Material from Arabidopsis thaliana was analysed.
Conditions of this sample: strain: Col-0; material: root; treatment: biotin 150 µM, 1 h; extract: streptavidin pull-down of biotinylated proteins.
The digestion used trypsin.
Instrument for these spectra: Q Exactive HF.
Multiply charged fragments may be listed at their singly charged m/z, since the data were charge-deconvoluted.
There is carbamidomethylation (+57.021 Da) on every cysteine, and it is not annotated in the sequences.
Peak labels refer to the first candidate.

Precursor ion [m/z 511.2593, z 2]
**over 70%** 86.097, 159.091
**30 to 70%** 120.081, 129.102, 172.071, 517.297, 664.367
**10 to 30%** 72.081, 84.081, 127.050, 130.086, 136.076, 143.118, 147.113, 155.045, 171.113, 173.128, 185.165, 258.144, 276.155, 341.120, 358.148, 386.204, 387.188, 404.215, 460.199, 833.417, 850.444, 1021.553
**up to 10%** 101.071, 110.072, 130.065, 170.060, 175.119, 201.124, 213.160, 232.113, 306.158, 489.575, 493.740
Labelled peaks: 147.113 [y1] | 276.155 [y2] | 404.215 [y3] | 517.297 [y4] | 664.367 [y5] | 850.444 [y6] | 172.071 [b2] | 358.148 [b3] | 129.102 [y1-H2O] | 130.086 [y1-NH3] | 258.144 [y2-H2O] | 386.204 [y3-H2O] | 387.188 [y3-NH3] | 833.417 [y6-NH3] | 155.045 [b2-NH3] | 341.120 [b3-NH3] | 84.081 [imm K-NH3] | 86.097 [imm L/I] | 101.071 [imm Q] | 120.081 [imm F] | 159.091 [imm W]
Assignment: GNWFIQEK, 99%
Mods: none
Formula: C48H68N12O13
Theoretical neutral mass: 1020.5029 Da
Explained intensity: 73%
Observed mass: 1020.504 Da
Stretches of unproven order: G1-N2